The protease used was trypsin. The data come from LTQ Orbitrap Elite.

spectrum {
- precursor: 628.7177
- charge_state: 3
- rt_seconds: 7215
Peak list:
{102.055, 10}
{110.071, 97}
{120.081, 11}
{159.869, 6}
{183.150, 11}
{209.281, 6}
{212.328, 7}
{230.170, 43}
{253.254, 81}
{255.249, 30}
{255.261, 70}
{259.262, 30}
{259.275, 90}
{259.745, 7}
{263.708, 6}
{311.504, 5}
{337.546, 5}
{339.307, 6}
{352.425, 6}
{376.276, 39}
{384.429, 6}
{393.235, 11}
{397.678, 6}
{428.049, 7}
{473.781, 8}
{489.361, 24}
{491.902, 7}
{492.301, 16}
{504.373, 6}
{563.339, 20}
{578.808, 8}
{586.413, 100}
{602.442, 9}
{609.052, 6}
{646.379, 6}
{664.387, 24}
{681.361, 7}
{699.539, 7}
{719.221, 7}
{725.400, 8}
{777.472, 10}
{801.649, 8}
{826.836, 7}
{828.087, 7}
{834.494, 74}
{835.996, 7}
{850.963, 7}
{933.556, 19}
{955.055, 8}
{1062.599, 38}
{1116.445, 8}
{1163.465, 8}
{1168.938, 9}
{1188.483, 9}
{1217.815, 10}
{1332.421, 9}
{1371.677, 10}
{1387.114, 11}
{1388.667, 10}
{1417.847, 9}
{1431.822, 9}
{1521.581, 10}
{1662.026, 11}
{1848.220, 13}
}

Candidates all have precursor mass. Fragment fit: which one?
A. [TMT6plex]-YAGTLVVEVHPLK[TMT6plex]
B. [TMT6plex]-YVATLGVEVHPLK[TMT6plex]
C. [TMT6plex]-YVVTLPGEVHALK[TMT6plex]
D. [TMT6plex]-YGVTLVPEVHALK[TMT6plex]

The answer is B. b and y ions matched in the spectrum: 7 for A, 11 for B, 4 for C and 3 for D.

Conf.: 0.99
Marked peaks: imm(E) 102.06, imm(H) 110.07, whole tag 230.17, y1+ 376.28, b1+ 393.24, y2+ 489.36, b2+ 492.30, b3+ 563.34, y3+ 586.41, b4-H2O+ 646.38, b4+ 664.39, b5+ 777.47, b6+ 834.49, b7+ 933.56, b8+ 1062.60